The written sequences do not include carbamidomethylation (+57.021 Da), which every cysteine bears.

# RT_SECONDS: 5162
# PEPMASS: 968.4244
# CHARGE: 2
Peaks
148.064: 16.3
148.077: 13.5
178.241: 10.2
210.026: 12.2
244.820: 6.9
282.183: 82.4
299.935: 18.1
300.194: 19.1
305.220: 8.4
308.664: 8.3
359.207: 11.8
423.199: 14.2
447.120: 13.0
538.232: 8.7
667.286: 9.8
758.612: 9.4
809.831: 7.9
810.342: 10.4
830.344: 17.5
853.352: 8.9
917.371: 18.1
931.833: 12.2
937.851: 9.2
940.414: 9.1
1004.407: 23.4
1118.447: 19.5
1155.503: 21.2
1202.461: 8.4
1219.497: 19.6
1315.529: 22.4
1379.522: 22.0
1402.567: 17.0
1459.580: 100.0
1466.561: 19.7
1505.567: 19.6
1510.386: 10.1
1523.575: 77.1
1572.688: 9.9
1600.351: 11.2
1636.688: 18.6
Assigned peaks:
423.199: y(3)
538.232: y(4)
667.286: y(5)
830.344: y(6)
917.371: y(7)
1004.407: y(8)
1118.447: y(9)
1219.497: y(10)
1379.522: y(11)
1466.561: y(12)
1523.575: y(13)
1636.688: y(14)
300.194: b(3)
359.207: y(3)-CH4SO
1155.503: y(10)-CH4SO
1202.461: y(10)-NH3
1315.529: y(11)-CH4SO
1402.567: y(12)-CH4SO
1459.580: y(13)-CH4SO
1505.567: y(13)-H2O
809.831: y(14)-H2O^2+
282.183: b(3)-H2O
Call: VSLIGSCTNSSYEDM[Oxidation]TR (99%)
Calculated mass: 1934.8350 Da; Precursor error: -0.4 ppm; Explained intensity: 75%; Cleavages seen: 12 of 16; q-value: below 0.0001; Source protein: Probable aconitate hydratase, mitochondrial (aco-2, P34455); Protein positions: 376-392; Organism: Caenorhabditis elegans; Residues the ladder does not order: V1-L3, M15-R17

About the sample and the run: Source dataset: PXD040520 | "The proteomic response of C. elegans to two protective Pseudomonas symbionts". In terms of species, the sample is from Caenorhabditis elegans. Experimental condition: material: whole body; genotype: wild type; treatment: Pseudomonas lurida MYb11; time: 12 h post L4 (young adult); medium: peptone-free medium plates. enzyme=trypsin. MS/MS on Orbitrap Fusion Lumos, fragmentation by HCD.